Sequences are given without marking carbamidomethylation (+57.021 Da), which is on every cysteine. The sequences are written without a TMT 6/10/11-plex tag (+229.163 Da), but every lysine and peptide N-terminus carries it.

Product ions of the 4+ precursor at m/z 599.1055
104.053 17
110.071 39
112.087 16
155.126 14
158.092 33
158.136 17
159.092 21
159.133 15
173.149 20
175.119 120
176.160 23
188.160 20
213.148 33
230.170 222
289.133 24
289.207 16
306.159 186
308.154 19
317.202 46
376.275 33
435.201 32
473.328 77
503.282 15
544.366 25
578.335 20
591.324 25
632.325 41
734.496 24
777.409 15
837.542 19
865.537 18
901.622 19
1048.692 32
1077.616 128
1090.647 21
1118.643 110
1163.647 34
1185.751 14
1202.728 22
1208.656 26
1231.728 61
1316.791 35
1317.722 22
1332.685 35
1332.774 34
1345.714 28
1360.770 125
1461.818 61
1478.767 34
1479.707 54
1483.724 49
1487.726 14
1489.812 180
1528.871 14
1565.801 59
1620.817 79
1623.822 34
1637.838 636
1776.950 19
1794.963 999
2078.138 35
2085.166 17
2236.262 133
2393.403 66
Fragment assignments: 376.275 y1 +K, 473.328 y2 +P, 544.366 y3 +A, 901.622 y4 +K, 1048.692 y5 +F, 1185.751 y6 +H, 1316.791 y7 +M, 1528.871 y9 +PD, 734.496 b2 +FK, 865.537 b3 +M, 1077.616 b5 +PD, 1208.656 b6 +M, 1345.714 b7 +H, 837.542 a3, 1317.722 a7, 2393.403 p, 104.053 M immonium, 110.071 H immonium, 230.170 whole tag
Match: FKMPDMHFKAPK
Est. probability: 90%
Modifications: only the fixed ones; Chemical formula: C101[13C]16H185N21[15N]4O23S2; Calculated monoisotopic mass: 2392.3935 Da; Intensity explained: 19%; Cleavages seen: 9 of 11; Protein's organism: Homo sapiens; Measured neutral mass: 2392.393 Da

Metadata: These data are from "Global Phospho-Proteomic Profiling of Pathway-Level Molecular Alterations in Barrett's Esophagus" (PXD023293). In terms of species, the sample is from Homo sapiens. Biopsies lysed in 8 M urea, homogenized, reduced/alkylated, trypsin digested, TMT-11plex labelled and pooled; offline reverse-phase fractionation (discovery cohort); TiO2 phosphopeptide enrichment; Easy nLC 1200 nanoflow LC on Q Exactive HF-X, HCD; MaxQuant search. Conditions of this sample: material: esophageal biopsy; multiplexed: Barrett's esophagus, paired adjacent normal and non-Barrett's control biopsies. Protease used: trypsin. Data were collected on Q Exactive HF-X. Charge deconvolution was applied to those fragments whose charge was readable.